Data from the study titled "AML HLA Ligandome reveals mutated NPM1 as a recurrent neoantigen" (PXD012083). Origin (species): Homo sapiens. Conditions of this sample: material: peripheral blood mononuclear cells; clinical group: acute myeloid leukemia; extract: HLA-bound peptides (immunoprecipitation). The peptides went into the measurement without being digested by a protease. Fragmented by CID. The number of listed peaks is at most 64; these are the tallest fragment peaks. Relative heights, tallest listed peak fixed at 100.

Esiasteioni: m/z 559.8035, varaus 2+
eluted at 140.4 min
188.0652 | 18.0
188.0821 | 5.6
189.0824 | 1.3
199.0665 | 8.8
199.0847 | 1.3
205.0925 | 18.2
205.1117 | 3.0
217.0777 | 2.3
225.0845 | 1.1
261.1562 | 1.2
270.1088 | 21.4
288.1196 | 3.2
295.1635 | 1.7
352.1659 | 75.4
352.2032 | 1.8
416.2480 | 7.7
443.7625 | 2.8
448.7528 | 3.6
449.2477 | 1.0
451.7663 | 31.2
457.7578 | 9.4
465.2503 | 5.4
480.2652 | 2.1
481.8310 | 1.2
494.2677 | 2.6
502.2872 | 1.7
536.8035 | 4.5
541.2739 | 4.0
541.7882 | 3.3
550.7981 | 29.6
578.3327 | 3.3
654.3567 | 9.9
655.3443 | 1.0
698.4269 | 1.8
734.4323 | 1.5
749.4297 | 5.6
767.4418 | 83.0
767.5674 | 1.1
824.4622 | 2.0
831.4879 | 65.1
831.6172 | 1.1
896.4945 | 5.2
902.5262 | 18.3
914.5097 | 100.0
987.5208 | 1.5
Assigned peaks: 352.1659 = y_2 +FW, 465.2503 = y_3 +L, 578.3327 = y_4 +I, 734.4323 = y_5 +R, 831.4879 = y_6 +P, 416.2480 = y_6^2, 902.5262 = y_7 +A, 451.7663 = y_7^2, 502.2872 = y_8^2 +T, 288.1196 = b_3 +DTA, 541.2739 = b_5 +PR, 654.3567 = b_6 +I, 767.4418 = b_7 +L, 914.5097 = b_8 +F, 457.7578 = b_8^2, 270.1088 = b_3-H2O, 749.4297 = b_7-H2O, 896.4945 = b_8-H2O, 448.7528 = b_8-H2O^2, 449.2477 = b_8-NH3^2, 550.7981 = prec-H2O^2
Peptide: DTAPRILFW
P(correct): 99%
Modifications: none
Molecular formula: C54H79N13O13
Precursor error: +0.4 ppm
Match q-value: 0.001
Species: Homo sapiens
Measured neutral mass: 1117.592 Da
Order taken from the database: none